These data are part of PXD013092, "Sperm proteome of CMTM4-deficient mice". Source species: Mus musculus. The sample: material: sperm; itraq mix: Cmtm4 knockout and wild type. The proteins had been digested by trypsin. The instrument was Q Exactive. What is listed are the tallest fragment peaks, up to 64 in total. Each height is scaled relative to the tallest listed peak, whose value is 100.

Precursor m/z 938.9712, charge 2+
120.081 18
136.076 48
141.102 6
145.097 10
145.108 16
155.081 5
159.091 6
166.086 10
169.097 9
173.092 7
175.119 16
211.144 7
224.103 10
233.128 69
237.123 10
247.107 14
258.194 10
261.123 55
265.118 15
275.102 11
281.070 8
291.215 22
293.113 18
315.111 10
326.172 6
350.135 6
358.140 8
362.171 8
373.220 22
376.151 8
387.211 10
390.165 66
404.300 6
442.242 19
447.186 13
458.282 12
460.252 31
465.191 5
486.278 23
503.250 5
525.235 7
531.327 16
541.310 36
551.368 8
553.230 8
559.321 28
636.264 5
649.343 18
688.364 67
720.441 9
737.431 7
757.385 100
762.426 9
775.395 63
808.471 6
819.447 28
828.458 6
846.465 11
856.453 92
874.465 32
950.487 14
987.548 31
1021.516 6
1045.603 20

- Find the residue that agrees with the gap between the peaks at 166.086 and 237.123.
  They sit 71.037 apart, and that matches alanine (A) (residue mass 71.037).

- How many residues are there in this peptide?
  Residue count: 15.

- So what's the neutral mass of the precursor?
  1875.928 Da, where the mass equals 2 times (m/z − 1.00728).

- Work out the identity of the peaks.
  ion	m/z
b6-H2O	757.385
b7-H2O	856.453
internal-PY-CO	233.128
b5	688.364
internal-PYE	390.165
b6	775.395
internal-PY	261.123
imm. Y	136.076
b4-H2O	541.310
b7	874.465
b8	987.548
b3	460.252
b4	559.321
b2	373.220
b3-H2O	442.242
internal-YE	293.113
imm. F	120.081
a4	531.327
intact tag	145.108
internal-YT	265.118
internal-YT-H2O	247.107
internal-YE-H2O	275.102
a7	846.465
b1	258.194
internal-TA-CO	145.097
y1	166.086
y2	237.123
internal-PYEY	553.230
internal-TA	173.092
internal-LP	211.144
internal-LPYE	503.250
internal-TA-H2O	155.081

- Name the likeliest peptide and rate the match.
  [iTRAQ4plex]-LDSVESVLPYEYTAF (firm)

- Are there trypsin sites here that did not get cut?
  Missed sites: 0.

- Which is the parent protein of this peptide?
  Transmembrane 9 superfamily member 2 (Tm9sf2, P58021), residues 66 to 80.

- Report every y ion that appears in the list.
  y1 and y2.

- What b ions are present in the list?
  b1, b2, b3, b4, b5, b6, b7 and b8.